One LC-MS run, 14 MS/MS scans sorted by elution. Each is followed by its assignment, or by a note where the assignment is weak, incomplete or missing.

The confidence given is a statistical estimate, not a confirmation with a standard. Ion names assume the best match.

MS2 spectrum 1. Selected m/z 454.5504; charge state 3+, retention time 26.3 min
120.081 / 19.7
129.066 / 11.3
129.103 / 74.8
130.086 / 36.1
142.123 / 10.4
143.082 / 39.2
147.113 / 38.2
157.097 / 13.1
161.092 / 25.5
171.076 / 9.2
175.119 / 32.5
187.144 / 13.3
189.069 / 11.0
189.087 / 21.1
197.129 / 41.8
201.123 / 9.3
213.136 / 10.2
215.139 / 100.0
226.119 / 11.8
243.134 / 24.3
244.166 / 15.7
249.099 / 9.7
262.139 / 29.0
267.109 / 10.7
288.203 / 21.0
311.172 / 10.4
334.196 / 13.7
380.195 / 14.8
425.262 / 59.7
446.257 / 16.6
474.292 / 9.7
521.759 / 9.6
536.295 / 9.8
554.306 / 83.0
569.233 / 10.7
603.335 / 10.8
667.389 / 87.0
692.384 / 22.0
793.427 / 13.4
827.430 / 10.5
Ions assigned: [(147.113, "y1 +K"), (262.139, "y2 +D"), (474.292, "y4 +LV"), (603.335, "y5 +E"), (827.430, "y7 +SH"), (521.759, "y10²⁺ +GSA"), (189.087, "b2 +ST"), (129.103, "y1-H2O"), (130.086, "y1-NH3"), (171.076, "b2-H2O"), (161.092, "a2")]
Proposed peptide: STMGSASHELVDK [99%]
Calculated mass: 1360.6293 Da
Mass error: +0.1 ppm
Bonds covered: 7 of 12
Order taken from the database: S1-T2, G4-A6, S7-H8, L10-V11

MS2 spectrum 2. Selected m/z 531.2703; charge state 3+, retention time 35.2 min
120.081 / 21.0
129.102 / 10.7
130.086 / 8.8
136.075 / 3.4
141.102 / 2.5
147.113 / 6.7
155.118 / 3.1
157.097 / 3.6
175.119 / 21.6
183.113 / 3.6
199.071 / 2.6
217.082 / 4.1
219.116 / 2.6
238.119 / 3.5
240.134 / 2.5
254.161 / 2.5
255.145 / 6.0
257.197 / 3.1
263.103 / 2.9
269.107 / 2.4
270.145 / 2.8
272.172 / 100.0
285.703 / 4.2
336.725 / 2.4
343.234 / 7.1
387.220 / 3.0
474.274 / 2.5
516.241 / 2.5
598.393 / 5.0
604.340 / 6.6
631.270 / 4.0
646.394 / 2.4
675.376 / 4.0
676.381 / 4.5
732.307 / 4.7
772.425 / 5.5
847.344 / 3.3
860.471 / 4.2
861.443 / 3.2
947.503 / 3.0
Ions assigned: [(175.119, "y1 +R"), (272.172, "y2 +P"), (516.241, "y4 +ED"), (631.270, "y5 +D"), (847.344, "y7 +DT"), (257.197, "b2 +KK"), (129.102, "b2²⁺"), (598.393, "b5 +E[Methyl]VV"), (254.161, "y2-H2O"), (255.145, "y2-NH3"), (199.071, "int. DT-H2O"), (217.082, "int. DT"), (263.103, "int. FD"), (120.081, "immonium F")]
Proposed peptide: KKE[Methyl]VVFDTDEDPR [85%]
Calculated mass: 1590.7890 Da
Mass error: +0.1 ppm
Bonds covered: 7 of 12
Order taken from the database: E3-V5, D7-T8, E10-D11

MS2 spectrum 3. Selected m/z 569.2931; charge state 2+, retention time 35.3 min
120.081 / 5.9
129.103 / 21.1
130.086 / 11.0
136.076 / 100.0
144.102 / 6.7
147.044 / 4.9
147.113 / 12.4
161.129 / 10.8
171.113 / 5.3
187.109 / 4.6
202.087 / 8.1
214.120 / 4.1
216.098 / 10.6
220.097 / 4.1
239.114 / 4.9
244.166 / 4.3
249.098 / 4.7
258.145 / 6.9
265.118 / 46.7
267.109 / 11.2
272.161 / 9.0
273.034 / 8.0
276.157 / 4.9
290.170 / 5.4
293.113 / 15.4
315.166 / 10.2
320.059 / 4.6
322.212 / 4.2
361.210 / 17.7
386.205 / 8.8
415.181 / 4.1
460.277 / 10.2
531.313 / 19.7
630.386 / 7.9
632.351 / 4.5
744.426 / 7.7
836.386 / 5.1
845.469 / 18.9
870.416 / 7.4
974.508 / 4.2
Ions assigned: [(147.113, "y1 +K"), (290.170, "y2 +E[Methyl]"), (361.210, "y3 +A"), (460.277, "y4 +V"), (531.313, "y5 +A"), (630.386, "y6 +V"), (744.426, "y7 +N"), (845.469, "y8 +T"), (974.508, "y9 +E"), (293.113, "b2 +YE"), (129.103, "y1-H2O"), (130.086, "y1-NH3"), (272.161, "y2-H2O"), (265.118, "a2"), (171.113, "int. VA"), (214.120, "int. NV"), (216.098, "int. TN"), (315.166, "int. TNV"), (386.205, "int. TNVA"), (136.076, "immonium Y")]
Proposed peptide: YETNVAVAE[Methyl]K [90%]
Calculated mass: 1136.5714 Da
Mass error: +0.3 ppm
Bonds covered: 9 of 9
Order taken from the database: none

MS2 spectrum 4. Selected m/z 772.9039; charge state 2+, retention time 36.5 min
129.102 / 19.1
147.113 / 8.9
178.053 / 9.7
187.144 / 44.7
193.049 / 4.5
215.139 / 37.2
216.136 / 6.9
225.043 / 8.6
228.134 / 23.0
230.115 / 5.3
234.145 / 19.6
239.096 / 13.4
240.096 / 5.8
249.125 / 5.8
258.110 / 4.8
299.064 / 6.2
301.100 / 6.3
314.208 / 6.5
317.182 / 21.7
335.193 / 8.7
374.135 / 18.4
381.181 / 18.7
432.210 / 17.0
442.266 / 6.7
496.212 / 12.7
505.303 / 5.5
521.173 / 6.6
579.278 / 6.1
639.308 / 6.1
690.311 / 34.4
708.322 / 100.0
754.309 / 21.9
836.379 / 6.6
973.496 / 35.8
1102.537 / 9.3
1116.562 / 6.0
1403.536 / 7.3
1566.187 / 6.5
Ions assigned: [(147.113, "y1 +K"), (234.145, "y2 +S"), (335.193, "y3 +T"), (505.303, "y5 +AV"), (973.496, "y9"), (1102.537, "y10 +E"), (215.139, "b2 +TI"), (314.208, "b3 +V"), (442.266, "b4 +Q"), (129.102, "y1-H2O"), (216.136, "y2-H2O"), (317.182, "y3-H2O"), (187.144, "a2"), (639.308, "int. PENQAV")]
Proposed peptide: TIVQEPENQAVTSK picked at isotope +1 [99%]
Calculated mass: 1542.7890 Da
Bonds covered: 8 of 13
Order taken from the database: T1-I2, P6-Q9, A10-V11

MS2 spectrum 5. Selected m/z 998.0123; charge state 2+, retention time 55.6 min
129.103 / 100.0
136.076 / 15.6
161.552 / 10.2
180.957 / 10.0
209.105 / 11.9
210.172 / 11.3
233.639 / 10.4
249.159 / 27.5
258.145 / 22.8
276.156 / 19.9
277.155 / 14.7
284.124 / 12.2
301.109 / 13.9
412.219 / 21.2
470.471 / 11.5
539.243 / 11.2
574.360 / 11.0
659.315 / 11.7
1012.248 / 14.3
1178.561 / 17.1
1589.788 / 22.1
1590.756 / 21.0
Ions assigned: [(276.156, "y2 +EK"), (1178.561, "y10"), (1589.788, "y14"), (277.155, "b2 +YL"), (129.103, "y1-H2O"), (258.145, "y2-H2O"), (249.159, "a2"), (284.124, "int. PGE"), (412.219, "int. KPGE"), (136.076, "immonium Y")]
Proposed peptide: YLKPGEKPEATFELDEK picked at isotope +1 [90%]
Calculated mass: 1993.0044 Da
Bonds covered: 4 of 16
Order taken from the database: Y1-L2, P4-K7, P8-D15, E16-K17

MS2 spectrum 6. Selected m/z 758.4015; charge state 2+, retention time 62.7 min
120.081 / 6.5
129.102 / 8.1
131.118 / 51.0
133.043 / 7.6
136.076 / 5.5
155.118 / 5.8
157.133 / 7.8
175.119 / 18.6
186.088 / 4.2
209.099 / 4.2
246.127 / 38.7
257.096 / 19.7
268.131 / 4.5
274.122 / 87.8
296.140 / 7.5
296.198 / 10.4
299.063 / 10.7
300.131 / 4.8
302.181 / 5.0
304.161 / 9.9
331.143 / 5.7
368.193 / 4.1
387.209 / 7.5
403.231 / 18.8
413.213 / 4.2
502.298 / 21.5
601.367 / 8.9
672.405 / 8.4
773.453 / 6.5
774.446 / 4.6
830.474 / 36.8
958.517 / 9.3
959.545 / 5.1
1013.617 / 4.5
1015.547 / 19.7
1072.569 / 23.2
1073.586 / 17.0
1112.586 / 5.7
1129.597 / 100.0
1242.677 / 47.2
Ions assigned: [(175.119, "y1 +R"), (304.161, "y2 +E"), (403.231, "y3 +V"), (502.298, "y4 +V"), (601.367, "y5 +V"), (672.405, "y6 +A"), (773.453, "y7 +T"), (830.474, "y8 +G"), (1015.547, "y10 +GQ"), (1072.569, "y11 +G"), (1129.597, "y12 +G"), (1242.677, "y13 +I"), (274.122, "b2 +LC[Carbamidomethyl]"), (387.209, "b3 +I"), (246.127, "a2"), (186.088, "int. GQ"), (300.131, "int. GGGQ"), (331.143, "int. C[Carbamidomethyl]IG"), (133.043, "immonium C(cam)")]
Proposed peptide: LC[Carbamidomethyl]IGGGQGTAVVVER [99%]
Calculated mass: 1514.7875 Da
Mass error: +0.6 ppm
Bonds covered: 12 of 14
Order taken from the database: L1-C2, G6-Q7

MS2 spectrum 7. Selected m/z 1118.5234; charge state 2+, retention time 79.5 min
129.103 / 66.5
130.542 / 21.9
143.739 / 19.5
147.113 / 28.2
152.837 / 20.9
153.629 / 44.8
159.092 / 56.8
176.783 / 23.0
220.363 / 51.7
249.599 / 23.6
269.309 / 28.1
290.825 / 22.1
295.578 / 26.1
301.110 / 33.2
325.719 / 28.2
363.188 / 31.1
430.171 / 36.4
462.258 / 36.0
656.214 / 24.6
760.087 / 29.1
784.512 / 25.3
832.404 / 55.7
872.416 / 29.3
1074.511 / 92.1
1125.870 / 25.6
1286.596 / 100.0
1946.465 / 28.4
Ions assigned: [(147.113, "y1 +K"), (363.188, "y3 +SE"), (462.258, "y4 +V"), (832.404, "y8"), (1074.511, "y12"), (1286.596, "y14 +PN[Deamidated]"), (129.103, "y1-H2O"), (430.171, "int. WEN"), (159.092, "immonium W")]
Proposed peptide: IFWENMKPN[Deamidated]GGGAPSGEVSEK picked at isotope +1 [90%]
Calculated mass: 2234.0314 Da
Bonds covered: 6 of 20
Order taken from the database: I1-K7, P8-N9, G10-A13, P14-E17, S19-E20

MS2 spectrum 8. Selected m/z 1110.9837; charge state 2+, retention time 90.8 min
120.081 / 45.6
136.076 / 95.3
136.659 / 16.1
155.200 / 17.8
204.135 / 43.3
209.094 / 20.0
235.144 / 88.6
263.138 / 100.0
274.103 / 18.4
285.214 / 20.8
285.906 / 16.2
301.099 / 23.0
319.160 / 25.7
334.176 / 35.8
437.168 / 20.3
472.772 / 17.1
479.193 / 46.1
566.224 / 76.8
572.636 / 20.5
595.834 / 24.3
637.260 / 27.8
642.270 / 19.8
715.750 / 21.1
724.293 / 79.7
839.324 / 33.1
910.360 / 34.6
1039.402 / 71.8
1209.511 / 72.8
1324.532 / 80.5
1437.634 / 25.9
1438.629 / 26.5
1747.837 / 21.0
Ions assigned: [(204.135, "y2 +GK"), (319.160, "y3 +D"), (479.193, "y4 +C[Carbamidomethyl]"), (566.224, "y5 +S"), (637.260, "y6 +A"), (724.293, "y7 +S"), (839.324, "y8 +D"), (910.360, "y9 +A"), (1039.402, "y10 +E"), (1209.511, "y12 +GI"), (1324.532, "y13 +N[Deamidated]"), (1437.634, "y14 +L"), (263.138, "b2 +VY"), (334.176, "b3 +A"), (235.144, "a2"), (274.103, "int. ASD"), (437.168, "int. YASD"), (120.081, "immonium F"), (136.076, "immonium Y"), (1438.629, "y14+i")]
Proposed peptide: VYASDFTLN[Deamidated]GIEADSASC[Carbamidomethyl]DGK [90%]
Calculated mass: 2219.9529 Da
Mass error: -0.0 ppm
Bonds covered: 14 of 20
Order taken from the database: V1-Y2, S4-T7, G10-I11, G20-K21

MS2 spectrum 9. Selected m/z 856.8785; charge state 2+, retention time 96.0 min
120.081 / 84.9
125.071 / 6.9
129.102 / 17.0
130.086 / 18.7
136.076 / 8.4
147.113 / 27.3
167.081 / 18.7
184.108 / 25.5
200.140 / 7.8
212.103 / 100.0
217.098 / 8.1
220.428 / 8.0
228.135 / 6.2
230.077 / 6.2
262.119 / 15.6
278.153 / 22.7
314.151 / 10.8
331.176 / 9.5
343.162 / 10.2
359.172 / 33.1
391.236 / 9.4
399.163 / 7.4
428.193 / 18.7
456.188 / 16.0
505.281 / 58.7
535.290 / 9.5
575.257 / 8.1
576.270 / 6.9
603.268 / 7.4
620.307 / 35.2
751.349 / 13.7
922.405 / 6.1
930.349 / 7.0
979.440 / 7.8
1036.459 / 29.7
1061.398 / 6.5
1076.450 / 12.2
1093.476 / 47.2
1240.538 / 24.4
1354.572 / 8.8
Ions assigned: [(147.113, "y1 +K"), (278.153, "y2 +M"), (391.236, "y3 +L"), (505.281, "y4 +N"), (620.307, "y5 +N[Deamidated]"), (751.349, "y6 +M"), (922.405, "y8 +GN"), (979.440, "y9 +G"), (1036.459, "y10 +G"), (1093.476, "y11 +G"), (1240.538, "y12 +F"), (1354.572, "y13 +N"), (262.119, "b3 +GGF"), (359.172, "b4 +P"), (129.102, "y1-H2O"), (130.086, "y1-NH3"), (1076.450, "y11-NH3"), (456.188, "b5-NH3"), (331.176, "a4"), (184.108, "int. PN-CO"), (200.140, "int. NL-CO"), (212.103, "int. PN"), (228.135, "int. NL"), (230.077, "int. N[Deamidated]N"), (343.162, "int. N[Deamidated]NL"), (120.081, "immonium F")]
Proposed peptide: GGFPNFGGGGNMN[Deamidated]NLMK [90%] / GGFPNFGGGGNMNN[Deamidated]LMK [10%]
Calculated mass: 1711.7447 Da
Mass error: -1.3 ppm
Bonds covered: 13 of 16
Order taken from the database: G1-F3, G10-N11

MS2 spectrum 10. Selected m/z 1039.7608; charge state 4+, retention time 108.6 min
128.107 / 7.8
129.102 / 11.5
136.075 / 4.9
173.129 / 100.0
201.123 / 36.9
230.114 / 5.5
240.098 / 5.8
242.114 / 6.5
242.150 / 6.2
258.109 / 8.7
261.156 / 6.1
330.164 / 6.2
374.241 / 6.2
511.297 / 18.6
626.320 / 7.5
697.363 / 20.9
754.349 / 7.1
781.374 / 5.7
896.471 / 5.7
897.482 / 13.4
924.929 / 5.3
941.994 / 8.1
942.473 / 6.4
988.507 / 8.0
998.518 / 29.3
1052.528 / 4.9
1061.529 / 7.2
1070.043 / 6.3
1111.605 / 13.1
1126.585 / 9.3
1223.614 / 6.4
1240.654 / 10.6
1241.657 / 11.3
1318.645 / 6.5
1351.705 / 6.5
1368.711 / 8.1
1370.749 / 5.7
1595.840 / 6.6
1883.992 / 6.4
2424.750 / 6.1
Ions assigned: [(261.156, "y2 +NK"), (374.241, "y3 +L"), (511.297, "y4 +H"), (626.320, "y5 +D"), (697.363, "y6 +A"), (897.482, "y8 +SI"), (998.518, "y9 +T"), (1111.605, "y10 +I"), (1240.654, "y11 +E"), (1368.711, "y12 +Q"), (1595.840, "y14 +NL"), (1070.043, "y19²⁺"), (1126.585, "y20²⁺ +I"), (201.123, "b2 +TV"), (330.164, "b3 +E"), (129.102, "y1-H2O"), (1223.614, "y11-NH3"), (1351.705, "y12-NH3"), (1061.529, "y19-NH3²⁺"), (173.129, "a2"), (230.114, "int. TQ"), (240.098, "int. QE-H2O"), (242.150, "int. IQ"), (258.109, "int. QE"), (1241.657, "y11+i")]
Proposed peptide: TVESSNSTLHTTQQQTSAIQETNANLQEITSIADHLNK picked at isotope +3 [35%] / TVESSN[Deamidated]STLHTTQQQTSAIQETNANLQEITSIADHLNK picked at isotope +2 [30%] / TVESSNSTLHTTQQQ[Deamidated]TSAIQETNANLQEITSIADHLNK picked at isotope +2 [5%] / TVESSNSTLHTTQQ[Deamidated]QTSAIQETNANLQEITSIADHLNK picked at isotope +2 [5%]

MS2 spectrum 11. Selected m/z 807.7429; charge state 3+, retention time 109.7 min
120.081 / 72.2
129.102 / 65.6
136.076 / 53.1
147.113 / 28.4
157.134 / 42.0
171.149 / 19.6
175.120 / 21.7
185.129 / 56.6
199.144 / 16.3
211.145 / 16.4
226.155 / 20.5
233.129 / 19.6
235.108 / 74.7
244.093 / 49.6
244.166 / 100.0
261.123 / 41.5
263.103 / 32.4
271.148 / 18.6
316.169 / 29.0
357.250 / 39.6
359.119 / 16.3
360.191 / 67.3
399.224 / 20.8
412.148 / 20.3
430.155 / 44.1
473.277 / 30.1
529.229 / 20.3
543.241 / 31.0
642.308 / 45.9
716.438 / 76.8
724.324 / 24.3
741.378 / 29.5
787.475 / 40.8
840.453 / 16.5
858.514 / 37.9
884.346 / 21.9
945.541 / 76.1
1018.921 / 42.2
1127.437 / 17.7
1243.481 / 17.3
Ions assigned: [(147.113, "y1 +K"), (244.166, "y2 +P"), (357.250, "y3 +L"), (716.438, "y6 +PYV"), (787.475, "y7 +A"), (858.514, "y8 +A"), (945.541, "y9 +S"), (473.277, "y9²⁺"), (244.093, "b3 +AGD"), (430.155, "b5 +AD"), (543.241, "b6 +I"), (642.308, "b7 +V"), (741.378, "b8 +V"), (840.453, "b9 +V"), (129.102, "y1-H2O"), (226.155, "y2-H2O"), (412.148, "b5-H2O"), (171.149, "int. VV-CO"), (199.144, "int. VV"), (211.145, "int. LP"), (233.129, "int. PY-CO"), (261.123, "int. PY"), (359.119, "int. GDAD"), (360.191, "int. PYV"), (399.224, "int. ADIV"), (136.076, "immonium Y")]
Proposed peptide: AGDADIVVVGGM[Oxidation]ENMSAAPYVLPK picked at isotope +1 [45%] / AGDADIVVVGGMENM[Oxidation]SAAPYVLPK picked at isotope +1 [40%]

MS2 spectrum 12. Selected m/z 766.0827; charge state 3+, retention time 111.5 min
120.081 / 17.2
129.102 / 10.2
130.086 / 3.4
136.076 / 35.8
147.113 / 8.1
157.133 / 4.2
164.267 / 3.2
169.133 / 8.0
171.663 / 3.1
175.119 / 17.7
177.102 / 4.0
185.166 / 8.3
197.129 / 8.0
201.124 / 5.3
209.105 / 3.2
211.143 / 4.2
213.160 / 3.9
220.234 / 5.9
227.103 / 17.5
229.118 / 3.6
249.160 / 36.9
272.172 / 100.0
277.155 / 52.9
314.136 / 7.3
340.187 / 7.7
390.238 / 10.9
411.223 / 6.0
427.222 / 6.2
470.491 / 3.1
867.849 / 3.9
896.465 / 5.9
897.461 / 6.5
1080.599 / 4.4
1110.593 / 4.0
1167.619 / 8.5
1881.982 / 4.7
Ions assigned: [(175.119, "y1 +R"), (272.172, "y2 +P"), (896.465, "y8"), (1167.619, "y11 +SAL"), (277.155, "b2 +IY"), (390.238, "b3 +L"), (249.160, "a2"), (185.166, "int. LV-CO"), (213.160, "int. LV"), (227.103, "int. PE"), (314.136, "int. SPE"), (340.187, "int. PEI"), (411.223, "int. PEIA"), (427.222, "int. SPEI"), (136.076, "immonium Y")]
Proposed peptide: IYLVSPEIAAASALTGHITDPR picked at isotope +1 [90%]
Calculated mass: 2294.2270 Da
Bonds covered: 6 of 21
Order taken from the database: I1-Y2, V4-A11, S12-L14, T15-D20

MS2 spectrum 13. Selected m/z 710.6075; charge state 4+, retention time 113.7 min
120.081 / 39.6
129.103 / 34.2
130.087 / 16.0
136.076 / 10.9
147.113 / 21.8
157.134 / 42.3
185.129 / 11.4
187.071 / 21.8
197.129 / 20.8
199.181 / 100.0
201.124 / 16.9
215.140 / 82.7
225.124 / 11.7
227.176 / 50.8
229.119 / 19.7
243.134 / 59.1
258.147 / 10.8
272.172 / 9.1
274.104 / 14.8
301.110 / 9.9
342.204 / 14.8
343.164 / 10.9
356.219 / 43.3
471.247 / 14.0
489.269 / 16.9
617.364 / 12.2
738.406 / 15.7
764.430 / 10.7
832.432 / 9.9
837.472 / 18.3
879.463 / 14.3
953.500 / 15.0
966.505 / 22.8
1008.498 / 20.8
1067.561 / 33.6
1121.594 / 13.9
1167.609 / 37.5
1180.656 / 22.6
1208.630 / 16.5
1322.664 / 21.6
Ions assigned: [(147.113, "y1 +K"), (1167.609, "y9"), (185.129, "b2 +AL"), (129.103, "y1-H2O"), (130.087, "y1-NH3"), (157.134, "a2"), (120.081, "immonium F"), (136.076, "immonium Y")]
Proposed peptide: ALQSGEIDANFFQHIPYLEEFNKK picked at isotope +1 [55%]

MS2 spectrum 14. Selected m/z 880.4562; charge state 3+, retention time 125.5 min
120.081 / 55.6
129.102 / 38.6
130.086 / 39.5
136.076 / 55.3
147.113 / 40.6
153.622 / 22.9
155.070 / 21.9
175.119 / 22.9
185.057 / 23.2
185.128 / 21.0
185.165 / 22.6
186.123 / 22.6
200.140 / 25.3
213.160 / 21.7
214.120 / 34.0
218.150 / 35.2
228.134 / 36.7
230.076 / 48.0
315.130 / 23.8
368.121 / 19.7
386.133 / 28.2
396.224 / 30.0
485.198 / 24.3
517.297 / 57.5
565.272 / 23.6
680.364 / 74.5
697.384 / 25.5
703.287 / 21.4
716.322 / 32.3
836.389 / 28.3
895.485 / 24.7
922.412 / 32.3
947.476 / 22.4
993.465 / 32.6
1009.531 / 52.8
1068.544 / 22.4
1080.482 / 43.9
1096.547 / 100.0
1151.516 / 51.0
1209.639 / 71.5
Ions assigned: [(147.113, "y1 +K"), (218.150, "y2 +A"), (517.297, "y5 +GEI"), (680.364, "y6 +Y"), (1009.531, "y9 +DTL"), (1096.547, "y10 +S"), (1209.639, "y11 +I"), (230.076, "b2 +DN"), (129.102, "y1-H2O"), (130.086, "y1-NH3"), (200.140, "y2-H2O"), (386.133, "b4-H2O"), (485.198, "b5-H2O"), (185.128, "int. IA"), (185.165, "int. VI-CO"), (186.123, "int. VN-CO"), (213.160, "int. VI"), (214.120, "int. VN"), (228.134, "int. NI"), (136.076, "immonium Y")]
Proposed peptide: DNSSVNINVIGGTGVISDTLYGEIAK picked at isotope +3 [85%]
Calculated mass: 2635.3341 Da
Bonds covered: 8 of 25
Order taken from the database: D1-N2, S3-V15, D18-L20, G22-I24

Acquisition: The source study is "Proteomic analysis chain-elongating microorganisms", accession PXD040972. A chain-elongating enrichment culture dominated by Clostridium kluyveri was grown in batch bioreactors with ethanol as the only substrate (or with added acetate or butyrate) to test whether the catabolic stoichiometry shifts, for example to direct ethanol-to-hexanoate conversion. Whole-cell shotgun proteomics compared biomass from the inoculum with samples taken at the start of later metabolic phases of the ethanol-only batch, each injected in technical replicate. Experimental condition: organism: Clostridium kluyveri-dominated enrichment culture; material: cell pellet; medium: mineral medium. The digest was prepared with trypsin. Run on Q Exactive, fragmented with HCD.